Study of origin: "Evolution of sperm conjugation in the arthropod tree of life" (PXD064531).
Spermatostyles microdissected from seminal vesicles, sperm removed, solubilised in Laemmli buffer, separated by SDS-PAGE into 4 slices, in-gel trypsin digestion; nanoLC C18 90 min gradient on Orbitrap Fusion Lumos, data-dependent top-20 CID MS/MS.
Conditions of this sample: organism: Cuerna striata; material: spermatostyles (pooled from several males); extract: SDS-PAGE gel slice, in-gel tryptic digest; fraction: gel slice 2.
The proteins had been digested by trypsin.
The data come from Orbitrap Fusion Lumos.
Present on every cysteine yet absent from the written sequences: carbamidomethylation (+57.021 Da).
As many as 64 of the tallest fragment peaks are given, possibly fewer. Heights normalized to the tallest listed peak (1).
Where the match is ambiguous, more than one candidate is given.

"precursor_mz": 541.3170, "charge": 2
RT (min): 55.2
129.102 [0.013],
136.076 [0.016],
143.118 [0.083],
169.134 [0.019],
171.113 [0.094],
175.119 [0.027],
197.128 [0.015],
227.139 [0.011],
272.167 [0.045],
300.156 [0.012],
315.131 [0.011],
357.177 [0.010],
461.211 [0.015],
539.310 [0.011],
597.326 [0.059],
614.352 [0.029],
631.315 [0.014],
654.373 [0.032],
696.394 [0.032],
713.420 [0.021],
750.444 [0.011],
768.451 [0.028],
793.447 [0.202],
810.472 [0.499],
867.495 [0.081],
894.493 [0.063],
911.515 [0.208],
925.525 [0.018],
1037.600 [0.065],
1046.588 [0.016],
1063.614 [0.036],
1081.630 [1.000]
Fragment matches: y1+ +R = 175.119; y2+ +P = 272.167; y4+ +WR = 614.352; y5+ +V = 713.420; y7+ +TP = 911.515; b2+ +GI = 171.113; b6+ = 654.373; b7+ +R = 810.472; y4-NH3+ = 597.326; y5-NH3+ = 696.394; y7-NH3+ = 894.493; b7-NH3+ = 793.447; a2+ = 143.118; precursor+ = 1081.630; internal-PV-CO = 169.134; internal-PV = 197.128; internal-PVWR = 539.310
Sequence: GITPVWRPR
Confidence: secure, 99%
Mods: none
Matched intensity: 87%
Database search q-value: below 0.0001
Precursor neutral mass: 1080.619 Da